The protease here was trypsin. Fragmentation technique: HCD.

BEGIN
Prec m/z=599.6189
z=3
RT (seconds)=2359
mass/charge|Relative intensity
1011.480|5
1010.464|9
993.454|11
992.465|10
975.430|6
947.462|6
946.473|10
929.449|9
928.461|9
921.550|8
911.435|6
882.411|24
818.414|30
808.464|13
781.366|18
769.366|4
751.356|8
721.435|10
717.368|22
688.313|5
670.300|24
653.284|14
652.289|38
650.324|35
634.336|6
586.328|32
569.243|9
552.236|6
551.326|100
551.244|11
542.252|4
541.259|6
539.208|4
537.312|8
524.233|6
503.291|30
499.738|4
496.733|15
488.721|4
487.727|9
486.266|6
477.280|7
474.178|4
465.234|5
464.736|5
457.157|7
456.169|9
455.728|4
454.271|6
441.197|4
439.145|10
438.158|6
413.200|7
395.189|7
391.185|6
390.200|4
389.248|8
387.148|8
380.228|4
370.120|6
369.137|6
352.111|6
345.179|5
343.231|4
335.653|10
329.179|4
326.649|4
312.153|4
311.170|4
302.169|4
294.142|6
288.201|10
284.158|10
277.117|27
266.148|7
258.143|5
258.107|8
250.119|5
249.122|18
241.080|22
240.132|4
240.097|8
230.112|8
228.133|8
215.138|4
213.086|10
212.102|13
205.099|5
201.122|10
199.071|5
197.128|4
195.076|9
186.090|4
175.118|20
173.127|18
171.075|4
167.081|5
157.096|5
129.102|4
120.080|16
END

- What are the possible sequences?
  1. QEESITVQTMM(ox)NTLR, 90%
2. QEESITVQTM(ox)MNTLR, 10%
The fragments leave the site open.

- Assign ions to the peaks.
  y1 +R: 175.118
y2 +L: 288.201
y3 +T: 389.248
y4 +N: 503.291
y5 +M(ox): 650.324
y6 +M: 781.366
y6^2: 391.185
y7 +T: 882.411
y8 +Q: 1010.464
b2 +QE: 258.107
b3 +E: 387.148
b4 +S: 474.178
b6 +IT: 688.313
y4-NH3: 486.266
y5-CH4SO: 586.328
y6-CH4SO: 717.368
y7-CH4SO: 818.414
y8-CH4SO: 946.473
y8-H2O: 992.465
y8-H2O^2: 496.733
b2-H2O: 240.097
b2-NH3: 241.080
b3-H2O: 369.137
b3-NH3: 370.120
b4-H2O: 456.169
b4-NH3: 457.157
b6-H2O: 670.300
b7-H2O: 769.366
a2: 230.112
internal SIT-H2O: 284.158
internal SIT: 302.169
internal TVQ-H2O: 311.170
internal TVQ: 329.179

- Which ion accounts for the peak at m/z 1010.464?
  The peak at m/z 1010.464 is assigned to y8, which represents the last 8 residues (QTMMNTLR), charge 1+.

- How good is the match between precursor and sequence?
  A theoretical m/z of 599.6221 puts the error at -5.3 ppm.

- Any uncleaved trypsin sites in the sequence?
  Count: 0.

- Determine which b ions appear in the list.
  b2, b3, b4 and b6.